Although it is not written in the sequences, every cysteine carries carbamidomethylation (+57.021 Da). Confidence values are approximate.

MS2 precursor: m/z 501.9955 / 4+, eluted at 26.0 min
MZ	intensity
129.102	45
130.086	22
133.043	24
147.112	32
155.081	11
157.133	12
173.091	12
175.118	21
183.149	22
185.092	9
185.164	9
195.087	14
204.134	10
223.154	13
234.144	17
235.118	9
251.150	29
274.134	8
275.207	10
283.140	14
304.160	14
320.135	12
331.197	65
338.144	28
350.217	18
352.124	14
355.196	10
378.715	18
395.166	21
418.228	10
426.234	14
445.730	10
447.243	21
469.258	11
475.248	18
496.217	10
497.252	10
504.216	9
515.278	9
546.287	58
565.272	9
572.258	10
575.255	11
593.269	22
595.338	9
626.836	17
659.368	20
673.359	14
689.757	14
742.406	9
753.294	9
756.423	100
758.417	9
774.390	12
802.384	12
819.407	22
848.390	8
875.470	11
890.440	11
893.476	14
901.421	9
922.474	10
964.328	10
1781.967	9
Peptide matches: {"AEHGPTCM[+15.9949]VLHPLAGSPSK": "99%"}
Formula: C85H137N25O27S2 | Calculated monoisotopic mass: 2003.9557 Da | Error: -1.4 ppm | Measured neutral mass: 2003.953 Da | Order not fixed by the main ion series: A1-H3, P5-T6, M8-L10
Annotated peaks: 147.112 [y1], 234.144 [y2], 331.197 [y3], 418.228 [y4], 475.248 [y5], 546.287 [y6], 659.368 [y7], 756.423 [y8], 378.715 [y8++], 893.476 [y9], 447.243 [y9++], 626.836 [y12++], 338.144 [b3], 395.166 [b4], 593.269 [b6], 753.294 [b7], 129.102 [y1-H2O], 130.086 [y1-NH3], 875.470 [y9-H2O], 320.135 [b3-H2O], 575.255 [b6-H2O], 173.091 [a2], 565.272 [a6], 155.081 [internal-GP], 185.092 [internal-SP], 195.087 [internal-HG], 223.154 [internal-LH-CO], 235.118 [internal-HP], 251.150 [internal-LH], 350.217 [internal-VLH], 426.234 [internal-PLAGS], 497.252 [internal-M[+15.9949]VLH], 133.043 [Imm-C(cam)]

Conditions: Organism(s): Homo sapiens. Sample details: clinical group: histologically normal; time: fetal; material: testis; extract: basic reversed-phase peptide fractionation; method: basic reversed-phase fractionation, LTQ Orbitrap Elite; fraction: 04. The protease here was trypsin. Acquired with HCD fragmentation.